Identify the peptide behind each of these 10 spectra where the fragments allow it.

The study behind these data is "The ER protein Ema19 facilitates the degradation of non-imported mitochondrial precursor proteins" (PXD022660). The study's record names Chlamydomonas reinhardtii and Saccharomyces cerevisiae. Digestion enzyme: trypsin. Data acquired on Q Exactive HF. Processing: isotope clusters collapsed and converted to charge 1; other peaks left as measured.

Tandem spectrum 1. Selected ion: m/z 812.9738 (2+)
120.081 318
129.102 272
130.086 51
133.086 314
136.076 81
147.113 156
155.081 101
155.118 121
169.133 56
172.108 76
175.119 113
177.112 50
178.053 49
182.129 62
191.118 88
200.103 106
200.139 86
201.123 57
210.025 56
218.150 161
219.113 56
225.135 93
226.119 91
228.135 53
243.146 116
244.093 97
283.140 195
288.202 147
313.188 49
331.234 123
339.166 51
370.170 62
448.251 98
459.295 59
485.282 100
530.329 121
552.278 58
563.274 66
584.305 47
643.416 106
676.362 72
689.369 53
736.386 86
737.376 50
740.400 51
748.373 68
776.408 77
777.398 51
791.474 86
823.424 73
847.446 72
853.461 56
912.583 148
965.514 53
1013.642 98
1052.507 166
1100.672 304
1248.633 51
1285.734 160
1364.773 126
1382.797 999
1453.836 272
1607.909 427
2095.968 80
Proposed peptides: {"(carb)-KAPGQSTVGLLAQLAK": "strong, 90%"}
PTMs: carbamylation on the N-terminus
Monoisotopic mass: 1623.9308 Da
Marked peaks:
120.081 318 ?
129.102 272 y1-H2O+
130.086 51 y1-NH3+
133.086 314 ?
136.076 81 ?
147.113 156 y1+
155.081 101 internal-PG
155.118 121 ?
169.133 56 ?
172.108 76 b1+
175.119 113 ?
177.112 50 ?
178.053 49 ?
182.129 62 ?
191.118 88 ?
200.103 106 internal-AQ
200.139 86 y2-H2O+
201.123 57 y2-NH3+
210.025 56 ?
218.150 161 y2+
219.113 56 ?
225.135 93 b2-H2O+
226.119 91 b2-NH3+
228.135 53 ?
243.146 116 b2+
244.093 97 ?
283.140 195 internal-PGQ
288.202 147 ?
313.188 49 internal-LAQ
331.234 123 y3+
339.166 51 ?
370.170 62 internal-PGQS
448.251 98 ?
459.295 59 y4+
485.282 100 ?
530.329 121 y5+
552.278 58 ?
563.274 66 ?
584.305 47 ?
643.416 106 y6+
676.362 72 ?
689.369 53 ?
736.386 86 ?
737.376 50 ?
740.400 51 ?
748.373 68 ?
776.408 77 ?
777.398 51 ?
791.474 86 ?
823.424 73 ?
847.446 72 ?
853.461 56 ?
912.583 148 y9+
965.514 53 b10-NH3+
1013.642 98 y10+
1052.507 166 ?
1100.672 304 y11+
1248.633 51 ?
1285.734 160 y13+
1364.773 126 y14-H2O+
1382.797 999 y14+
1453.836 272 y15+
1607.909 427 ?
2095.968 80 ?

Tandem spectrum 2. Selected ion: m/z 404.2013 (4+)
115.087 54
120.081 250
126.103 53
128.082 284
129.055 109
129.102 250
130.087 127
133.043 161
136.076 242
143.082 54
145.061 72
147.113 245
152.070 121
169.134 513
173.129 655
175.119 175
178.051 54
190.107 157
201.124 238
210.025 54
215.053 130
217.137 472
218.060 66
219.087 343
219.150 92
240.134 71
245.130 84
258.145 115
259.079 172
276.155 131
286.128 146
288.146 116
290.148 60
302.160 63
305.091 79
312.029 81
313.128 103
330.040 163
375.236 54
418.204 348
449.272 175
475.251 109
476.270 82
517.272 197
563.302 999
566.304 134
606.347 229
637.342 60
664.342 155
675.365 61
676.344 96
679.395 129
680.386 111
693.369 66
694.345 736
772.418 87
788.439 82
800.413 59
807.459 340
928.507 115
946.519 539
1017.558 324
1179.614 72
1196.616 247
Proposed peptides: unassigned

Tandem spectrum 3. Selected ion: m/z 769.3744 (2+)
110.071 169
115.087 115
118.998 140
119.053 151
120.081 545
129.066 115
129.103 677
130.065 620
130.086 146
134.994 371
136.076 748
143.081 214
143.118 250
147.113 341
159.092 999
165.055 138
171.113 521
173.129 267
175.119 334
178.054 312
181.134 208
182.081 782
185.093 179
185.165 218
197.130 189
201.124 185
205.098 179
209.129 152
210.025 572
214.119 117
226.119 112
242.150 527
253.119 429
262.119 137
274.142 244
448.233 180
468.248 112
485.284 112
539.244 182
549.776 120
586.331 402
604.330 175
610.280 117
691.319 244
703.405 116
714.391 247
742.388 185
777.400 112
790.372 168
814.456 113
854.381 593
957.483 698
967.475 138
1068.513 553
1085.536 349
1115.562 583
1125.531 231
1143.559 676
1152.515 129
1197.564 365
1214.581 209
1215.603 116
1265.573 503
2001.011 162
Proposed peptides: {"YGITHGLTNWAAAY": "strong, 90%"}
PTMs: none
Monoisotopic mass: 1536.7361 Da
Marked peaks:
110.071 169 H immonium
115.087 115 ?
118.998 140 ?
119.053 151 ?
120.081 545 ?
129.066 115 ?
129.103 677 ?
130.065 620 ?
130.086 146 ?
134.994 371 ?
136.076 748 Y immonium
143.081 214 ?
143.118 250 ?
147.113 341 ?
159.092 999 W immonium
165.055 138 ?
171.113 521 ?
173.129 267 ?
175.119 334 ?
178.054 312 ?
181.134 208 ?
182.081 782 y1+
185.093 179 ?
185.165 218 ?
197.130 189 ?
201.124 185 ?
205.098 179 ?
209.129 152 ?
210.025 572 ?
214.119 117 internal-AAA
226.119 112 ?
242.150 527 ?
253.119 429 y2+
262.119 137 ?
274.142 244 ?
448.233 180 ?
468.248 112 ?
485.284 112 ?
539.244 182 ?
549.776 120 ?
586.331 402 ?
604.330 175 ?
610.280 117 ?
691.319 244 ?
703.405 116 ?
714.391 247 a7+
742.388 185 b7+
777.400 112 ?
790.372 168 ?
814.456 113 ?
854.381 593 ?
957.483 698 b9+
967.475 138 ?
1068.513 553 ?
1085.536 349 ?
1115.562 583 a10+
1125.531 231 ?
1143.559 676 b10+
1152.515 129 ?
1197.564 365 b11-NH3+
1214.581 209 ?
1215.603 116 ?
1265.573 503 ?
2001.011 162 ?

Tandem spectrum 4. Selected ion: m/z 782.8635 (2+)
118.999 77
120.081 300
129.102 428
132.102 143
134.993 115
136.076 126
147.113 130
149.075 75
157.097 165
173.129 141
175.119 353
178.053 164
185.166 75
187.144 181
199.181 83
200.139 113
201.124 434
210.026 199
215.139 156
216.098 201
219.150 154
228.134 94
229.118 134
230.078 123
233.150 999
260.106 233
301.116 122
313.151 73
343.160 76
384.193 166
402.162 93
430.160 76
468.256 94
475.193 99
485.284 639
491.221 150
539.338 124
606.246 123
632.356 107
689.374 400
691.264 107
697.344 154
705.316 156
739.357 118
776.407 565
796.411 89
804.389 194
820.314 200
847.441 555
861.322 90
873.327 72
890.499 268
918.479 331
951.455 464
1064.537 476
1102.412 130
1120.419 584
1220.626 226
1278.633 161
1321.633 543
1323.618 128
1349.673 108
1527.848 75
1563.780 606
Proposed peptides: {"MQSDTQEANDIVTL": "strong, 90%"}
PTMs: none
Monoisotopic mass: 1563.7087 Da
Marked peaks:
118.999 77 ?
120.081 300 ?
129.102 428 ?
132.102 143 y1+
134.993 115 ?
136.076 126 ?
147.113 130 ?
149.075 75 ?
157.097 165 ?
173.129 141 ?
175.119 353 ?
178.053 164 ?
185.166 75 ?
187.144 181 ?
199.181 83 ?
200.139 113 ?
201.124 434 ?
210.026 199 ?
215.139 156 y2-H2O+
216.098 201 ?
219.150 154 ?
228.134 94 ?
229.118 134 ?
230.078 123 ?
233.150 999 y2+
260.106 233 b2+
301.116 122 ?
313.151 73 ?
343.160 76 ?
384.193 166 ?
402.162 93 ?
430.160 76 ?
468.256 94 ?
475.193 99 ?
485.284 639 ?
491.221 150 ?
539.338 124 ?
606.246 123 ?
632.356 107 ?
689.374 400 ?
691.264 107 ?
697.344 154 ?
705.316 156 ?
739.357 118 ?
776.407 565 ?
796.411 89 ?
804.389 194 ?
820.314 200 b7+
847.441 555 ?
861.322 90 ?
873.327 72 ?
890.499 268 ?
918.479 331 ?
951.455 464 ?
1064.537 476 ?
1102.412 130 b10-H2O+
1120.419 584 b10+
1220.626 226 ?
1278.633 161 ?
1321.633 543 ?
1323.618 128 ?
1349.673 108 ?
1527.848 75 ?
1563.780 606 ?

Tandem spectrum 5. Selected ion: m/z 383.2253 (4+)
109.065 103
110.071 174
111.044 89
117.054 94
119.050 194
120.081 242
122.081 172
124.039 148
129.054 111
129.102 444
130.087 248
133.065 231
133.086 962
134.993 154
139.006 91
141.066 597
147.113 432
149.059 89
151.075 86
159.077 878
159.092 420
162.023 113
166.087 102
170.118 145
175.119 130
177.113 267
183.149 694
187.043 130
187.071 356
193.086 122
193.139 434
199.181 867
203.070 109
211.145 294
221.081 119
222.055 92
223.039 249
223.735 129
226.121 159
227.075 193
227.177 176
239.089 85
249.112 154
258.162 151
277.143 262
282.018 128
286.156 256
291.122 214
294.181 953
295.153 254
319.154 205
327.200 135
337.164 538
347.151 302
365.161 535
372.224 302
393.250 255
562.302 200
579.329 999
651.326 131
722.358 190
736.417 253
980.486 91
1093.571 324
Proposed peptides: {"IIPIIEDARHPQK": "strong, 85%"}
PTMs: none
Monoisotopic mass: 1528.8726 Da
Marked peaks:
109.065 103 ?
110.071 174 H immonium
111.044 89 ?
117.054 94 ?
119.050 194 ?
120.081 242 ?
122.081 172 ?
124.039 148 ?
129.054 111 ?
129.102 444 y1-H2O+
130.087 248 y1-NH3+
133.065 231 ?
133.086 962 ?
134.993 154 ?
139.006 91 ?
141.066 597 ?
147.113 432 y1+
149.059 89 ?
151.075 86 ?
159.077 878 ?
159.092 420 ?
162.023 113 ?
166.087 102 ?
170.118 145 ?
175.119 130 ?
177.113 267 ?
183.149 694 ?
187.043 130 ?
187.071 356 ?
193.086 122 ?
193.139 434 ?
199.181 867 a2+
203.070 109 ?
211.145 294 ?
221.081 119 ?
222.055 92 ?
223.039 249 ?
223.735 129 ?
226.121 159 ?
227.075 193 ?
227.177 176 b2+
239.089 85 ?
249.112 154 ?
258.162 151 ?
277.143 262 ?
282.018 128 ?
286.156 256 ?
291.122 214 ?
294.181 953 ?
295.153 254 ?
319.154 205 ?
327.200 135 ?
337.164 538 ?
347.151 302 ?
365.161 535 ?
372.224 302 y3+
393.250 255 ?
562.302 200 ?
579.329 999 ?
651.326 131 ?
722.358 190 ?
736.417 253 y6+
980.486 91 y8+
1093.571 324 y9+

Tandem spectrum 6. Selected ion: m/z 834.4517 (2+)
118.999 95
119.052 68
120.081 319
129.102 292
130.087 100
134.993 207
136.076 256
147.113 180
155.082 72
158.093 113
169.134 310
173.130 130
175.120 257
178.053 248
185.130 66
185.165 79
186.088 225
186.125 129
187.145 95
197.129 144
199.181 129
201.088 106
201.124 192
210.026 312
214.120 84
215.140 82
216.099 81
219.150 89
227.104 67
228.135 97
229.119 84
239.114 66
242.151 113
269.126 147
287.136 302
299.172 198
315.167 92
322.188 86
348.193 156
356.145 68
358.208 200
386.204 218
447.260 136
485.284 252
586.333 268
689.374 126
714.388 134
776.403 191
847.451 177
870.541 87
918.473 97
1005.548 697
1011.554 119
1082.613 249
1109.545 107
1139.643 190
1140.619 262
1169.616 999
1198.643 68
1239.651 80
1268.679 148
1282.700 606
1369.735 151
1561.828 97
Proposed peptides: {"NALTEGPDGGLLNLGVK": "strong, 90%"}
PTMs: none
Monoisotopic mass: 1666.8890 Da
Marked peaks:
118.999 95 ?
119.052 68 ?
120.081 319 ?
129.102 292 y1-H2O+
130.087 100 y1-NH3+
134.993 207 ?
136.076 256 ?
147.113 180 y1+
155.082 72 ?
158.093 113 a2+
169.134 310 ?
173.130 130 ?
175.120 257 ?
178.053 248 ?
185.130 66 ?
185.165 79 ?
186.088 225 b2+
186.125 129 ?
187.145 95 ?
197.129 144 ?
199.181 129 ?
201.088 106 ?
201.124 192 ?
210.026 312 ?
214.120 84 ?
215.140 82 ?
216.099 81 ?
219.150 89 ?
227.104 67 ?
228.135 97 ?
229.119 84 ?
239.114 66 ?
242.151 113 ?
269.126 147 ?
287.136 302 ?
299.172 198 b3+
315.167 92 ?
322.188 86 ?
348.193 156 ?
356.145 68 ?
358.208 200 ?
386.204 218 ?
447.260 136 ?
485.284 252 ?
586.333 268 ?
689.374 126 ?
714.388 134 ?
776.403 191 ?
847.451 177 ?
870.541 87 y9+
918.473 97 ?
1005.548 697 ?
1011.554 119 ?
1082.613 249 y11+
1109.545 107 ?
1139.643 190 y12+
1140.619 262 ?
1169.616 999 ?
1198.643 68 ?
1239.651 80 ?
1268.679 148 y13+
1282.700 606 ?
1369.735 151 y14+
1561.828 97 ?

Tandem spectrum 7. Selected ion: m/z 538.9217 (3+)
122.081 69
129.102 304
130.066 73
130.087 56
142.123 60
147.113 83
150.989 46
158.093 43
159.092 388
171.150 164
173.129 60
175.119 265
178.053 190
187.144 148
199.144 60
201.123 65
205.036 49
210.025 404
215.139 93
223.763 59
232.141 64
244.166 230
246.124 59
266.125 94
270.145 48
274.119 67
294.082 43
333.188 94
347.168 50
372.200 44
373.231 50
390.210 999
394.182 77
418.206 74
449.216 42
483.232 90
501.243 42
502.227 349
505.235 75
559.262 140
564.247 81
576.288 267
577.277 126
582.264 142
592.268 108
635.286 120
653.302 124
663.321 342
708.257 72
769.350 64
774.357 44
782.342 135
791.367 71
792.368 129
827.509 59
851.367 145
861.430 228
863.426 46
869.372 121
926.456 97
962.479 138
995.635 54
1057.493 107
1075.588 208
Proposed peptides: {"AGHQTSAESWGTGRAV": "moderate, 70%"}
Marked peaks:
122.081 69 ?
129.102 304 ?
130.066 73 ?
130.087 56 ?
142.123 60 ?
147.113 83 ?
150.989 46 ?
158.093 43 ?
159.092 388 W immonium
171.150 164 ?
173.129 60 ?
175.119 265 ?
178.053 190 ?
187.144 148 ?
199.144 60 ?
201.123 65 ?
205.036 49 ?
210.025 404 ?
215.139 93 ?
223.763 59 ?
232.141 64 ?
244.166 230 ?
246.124 59 ?
266.125 94 b3+
270.145 48 ?
274.119 67 ?
294.082 43 ?
333.188 94 ?
347.168 50 ?
372.200 44 ?
373.231 50 ?
390.210 999 ?
394.182 77 b4+
418.206 74 ?
449.216 42 ?
483.232 90 ?
501.243 42 ?
502.227 349 ?
505.235 75 ?
559.262 140 ?
564.247 81 b6-H2O+
576.288 267 ?
577.277 126 ?
582.264 142 b6+
592.268 108 ?
635.286 120 b7-H2O+
653.302 124 b7+
663.321 342 ?
708.257 72 ?
769.350 64 ?
774.357 44 ?
782.342 135 b8+
791.367 71 ?
792.368 129 ?
827.509 59 ?
851.367 145 b9-H2O+
861.430 228 ?
863.426 46 ?
869.372 121 b9+
926.456 97 ?
962.479 138 y9+
995.635 54 ?
1057.493 107 ?
1075.588 208 ?

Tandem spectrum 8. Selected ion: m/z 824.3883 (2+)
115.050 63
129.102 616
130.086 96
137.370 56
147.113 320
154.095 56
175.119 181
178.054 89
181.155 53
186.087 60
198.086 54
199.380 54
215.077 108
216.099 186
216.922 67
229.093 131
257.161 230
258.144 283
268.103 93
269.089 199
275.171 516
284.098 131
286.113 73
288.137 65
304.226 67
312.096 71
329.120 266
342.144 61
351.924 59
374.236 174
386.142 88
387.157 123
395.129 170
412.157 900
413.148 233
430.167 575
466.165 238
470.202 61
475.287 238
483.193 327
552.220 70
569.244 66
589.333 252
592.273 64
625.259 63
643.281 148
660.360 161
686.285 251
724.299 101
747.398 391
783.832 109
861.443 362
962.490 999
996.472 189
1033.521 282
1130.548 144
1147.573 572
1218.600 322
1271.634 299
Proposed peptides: {"(carb)-GNNTANATNSANTVQK": "strong, 90%"}
PTMs: carbamylation on the N-terminus
Monoisotopic mass: 1646.7608 Da
Marked peaks:
115.050 63 ?
129.102 616 y1-H2O+
130.086 96 y1-NH3+
137.370 56 ?
147.113 320 y1+
154.095 56 ?
175.119 181 ?
178.054 89 ?
181.155 53 ?
186.087 60 internal-AN
198.086 54 internal-NT-H2O
199.380 54 ?
215.077 108 b2+
216.099 186 internal-NT
216.922 67 ?
229.093 131 internal-NN
257.161 230 y2-H2O+
258.144 283 y2-NH3+
268.103 93 ?
269.089 199 ?
275.171 516 y2+
284.098 131 ?
286.113 73 ?
288.137 65 ?
304.226 67 ?
312.096 71 b3-NH3+
329.120 266 b3+
342.144 61 ?
351.924 59 ?
374.236 174 y3+
386.142 88 ?
387.157 123 ?
395.129 170 ?
412.157 900 b4-H2O+
413.148 233 ?
430.167 575 b4+
466.165 238 ?
470.202 61 ?
475.287 238 y4+
483.193 327 b5-H2O+
552.220 70 ?
569.244 66 ?
589.333 252 y5+
592.273 64 ?
625.259 63 ?
643.281 148 ?
660.360 161 y6+
686.285 251 b7+
724.299 101 ?
747.398 391 y7+
783.832 109 ?
861.443 362 y8+
962.490 999 y9+
996.472 189 ?
1033.521 282 y10+
1130.548 144 y11-NH3+
1147.573 572 y11+
1218.600 322 y12+
1271.634 299 ?

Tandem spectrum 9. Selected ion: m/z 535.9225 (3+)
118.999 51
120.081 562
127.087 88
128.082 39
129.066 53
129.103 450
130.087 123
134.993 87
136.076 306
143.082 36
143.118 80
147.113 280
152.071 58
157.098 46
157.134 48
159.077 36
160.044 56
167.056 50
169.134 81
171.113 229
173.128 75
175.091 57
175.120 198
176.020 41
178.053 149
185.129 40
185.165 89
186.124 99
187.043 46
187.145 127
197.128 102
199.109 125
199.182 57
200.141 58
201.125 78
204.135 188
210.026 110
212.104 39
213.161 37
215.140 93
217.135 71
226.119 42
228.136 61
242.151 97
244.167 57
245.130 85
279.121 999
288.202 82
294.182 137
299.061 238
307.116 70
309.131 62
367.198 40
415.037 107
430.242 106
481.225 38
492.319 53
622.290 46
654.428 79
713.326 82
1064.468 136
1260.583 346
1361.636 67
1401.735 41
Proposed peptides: {"FPTPVSH(ox)NDDLYGK": "very weak, 25%", "FPTP(ox)VSHNDDLYGK": "very weak, 5%"}
The fragments leave the site open.
Marked peaks (best match):
118.999 51 ?
120.081 562 F immonium
127.087 88 ?
128.082 39 ?
129.066 53 ?
129.103 450 y1-H2O+
130.087 123 y1-NH3+
134.993 87 ?
136.076 306 Y immonium
143.082 36 ?
143.118 80 ?
147.113 280 y1+
152.071 58 ?
157.098 46 ?
157.134 48 ?
159.077 36 ?
160.044 56 ?
167.056 50 ?
169.134 81 ?
171.113 229 ?
173.128 75 ?
175.091 57 ?
175.120 198 ?
176.020 41 ?
178.053 149 ?
185.129 40 ?
185.165 89 ?
186.124 99 y2-H2O+
187.043 46 ?
187.145 127 ?
197.128 102 ?
199.109 125 ?
199.182 57 ?
200.141 58 ?
201.125 78 ?
204.135 188 y2+
210.026 110 ?
212.104 39 ?
213.161 37 ?
215.140 93 ?
217.135 71 a2+
226.119 42 ?
228.136 61 ?
242.151 97 ?
244.167 57 ?
245.130 85 b2+
279.121 999 ?
288.202 82 ?
294.182 137 ?
299.061 238 ?
307.116 70 ?
309.131 62 ?
367.198 40 y3+
415.037 107 ?
430.242 106 ?
481.225 38 ?
492.319 53 ?
622.290 46 y11-NH3++
654.428 79 ?
713.326 82 ?
1064.468 136 y9+
1260.583 346 y11+
1361.636 67 y12+
1401.735 41 ?

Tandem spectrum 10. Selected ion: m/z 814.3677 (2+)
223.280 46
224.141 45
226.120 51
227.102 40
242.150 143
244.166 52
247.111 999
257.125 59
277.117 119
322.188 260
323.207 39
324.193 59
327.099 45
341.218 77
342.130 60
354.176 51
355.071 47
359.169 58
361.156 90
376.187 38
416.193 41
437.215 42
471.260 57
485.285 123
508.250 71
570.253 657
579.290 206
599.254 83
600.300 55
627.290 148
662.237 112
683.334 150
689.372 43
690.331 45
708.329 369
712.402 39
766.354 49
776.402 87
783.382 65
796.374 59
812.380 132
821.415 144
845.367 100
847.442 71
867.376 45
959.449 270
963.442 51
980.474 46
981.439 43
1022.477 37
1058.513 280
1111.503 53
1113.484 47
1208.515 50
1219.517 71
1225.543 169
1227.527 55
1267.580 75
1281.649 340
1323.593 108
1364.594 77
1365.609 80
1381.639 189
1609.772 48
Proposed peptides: {"GVPFNGPNPQQMNPM": "moderate, 65%"}
Marked peaks:
223.280 46 ?
224.141 45 ?
226.120 51 ?
227.102 40 ?
242.150 143 ?
244.166 52 ?
247.111 999 y2+
257.125 59 ?
277.117 119 ?
322.188 260 ?
323.207 39 ?
324.193 59 ?
327.099 45 ?
341.218 77 ?
342.130 60 ?
354.176 51 internal-PQQ
355.071 47 ?
359.169 58 internal-PFN
361.156 90 y3+
376.187 38 ?
416.193 41 internal-PFNG
437.215 42 internal-PNPQ
471.260 57 ?
485.285 123 ?
508.250 71 ?
570.253 657 ?
579.290 206 ?
599.254 83 ?
600.300 55 ?
627.290 148 internal-PFNGPN
662.237 112 ?
683.334 150 ?
689.372 43 ?
690.331 45 ?
708.329 369 ?
712.402 39 ?
766.354 49 b8-NH3+
776.402 87 ?
783.382 65 b8+
796.374 59 ?
812.380 132 ?
821.415 144 ?
845.367 100 y7+
847.442 71 ?
867.376 45 ?
959.449 270 ?
963.442 51 ?
980.474 46 ?
981.439 43 ?
1022.477 37 ?
1058.513 280 ?
1111.503 53 ?
1113.484 47 y10+
1208.515 50 ?
1219.517 71 ?
1225.543 169 ?
1227.527 55 y11+
1267.580 75 b12+
1281.649 340 ?
1323.593 108 ?
1364.594 77 b13-NH3+
1365.609 80 b13-NH3+ isotope
1381.639 189 b13+
1609.772 48 ?